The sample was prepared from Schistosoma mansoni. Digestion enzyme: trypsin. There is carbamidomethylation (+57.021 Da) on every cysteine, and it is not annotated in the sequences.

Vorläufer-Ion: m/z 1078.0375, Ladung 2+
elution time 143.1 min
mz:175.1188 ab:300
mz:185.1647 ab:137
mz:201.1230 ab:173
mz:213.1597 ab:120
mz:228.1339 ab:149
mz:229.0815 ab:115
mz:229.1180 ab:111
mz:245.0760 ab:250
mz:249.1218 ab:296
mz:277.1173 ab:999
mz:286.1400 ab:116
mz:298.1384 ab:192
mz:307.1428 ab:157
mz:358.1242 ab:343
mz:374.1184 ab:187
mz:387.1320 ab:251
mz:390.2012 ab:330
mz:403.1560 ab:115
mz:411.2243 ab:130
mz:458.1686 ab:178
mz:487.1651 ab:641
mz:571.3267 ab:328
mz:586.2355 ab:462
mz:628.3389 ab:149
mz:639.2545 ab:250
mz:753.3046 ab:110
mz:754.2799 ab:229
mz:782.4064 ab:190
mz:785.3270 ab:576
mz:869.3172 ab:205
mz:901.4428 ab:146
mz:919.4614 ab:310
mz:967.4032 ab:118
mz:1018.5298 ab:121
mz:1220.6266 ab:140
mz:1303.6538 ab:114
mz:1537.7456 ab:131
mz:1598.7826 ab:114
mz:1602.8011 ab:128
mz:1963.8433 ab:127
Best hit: FEIVEGLM[Oxidation]TTVHSFTATQK
Reliability: highly likely, 90%
PTMs: oxidation on M8 | Calculated monoisotopic mass: 2154.0667 Da | Mass error: -2.9 ppm | Share of listed intensity explained: 31% | Backbone bonds with an ion: 6 of 18 | Observed mass: 2154.060 Da | Residues whose order the peaks leave open: F1-E2, V4-M8, S13-K19
Ions assigned:
mz:175.1188 ab:300 = ?
mz:185.1647 ab:137 = ?
mz:201.1230 ab:173 = ?
mz:213.1597 ab:120 = ?
mz:228.1339 ab:149 = ?
mz:229.0815 ab:115 = ?
mz:229.1180 ab:111 = ?
mz:245.0760 ab:250 = ?
mz:249.1218 ab:296 = a2
mz:277.1173 ab:999 = b2
mz:286.1400 ab:116 = internal VEG
mz:298.1384 ab:192 = ?
mz:307.1428 ab:157 = ?
mz:358.1242 ab:343 = ?
mz:374.1184 ab:187 = ?
mz:387.1320 ab:251 = ?
mz:390.2012 ab:330 = b3
mz:403.1560 ab:115 = ?
mz:411.2243 ab:130 = ?
mz:458.1686 ab:178 = ?
mz:487.1651 ab:641 = ?
mz:571.3267 ab:328 = ?
mz:586.2355 ab:462 = ?
mz:628.3389 ab:149 = ?
mz:639.2545 ab:250 = ?
mz:753.3046 ab:110 = ?
mz:754.2799 ab:229 = ?
mz:782.4064 ab:190 = y7
mz:785.3270 ab:576 = ?
mz:869.3172 ab:205 = ?
mz:901.4428 ab:146 = y8-H2O
mz:919.4614 ab:310 = y8
mz:967.4032 ab:118 = ?
mz:1018.5298 ab:121 = y9
mz:1220.6266 ab:140 = y11
mz:1303.6538 ab:114 = y12-CH4SO
mz:1537.7456 ab:131 = ?
mz:1598.7826 ab:114 = ?
mz:1602.8011 ab:128 = y15-CH4SO
mz:1963.8433 ab:127 = ?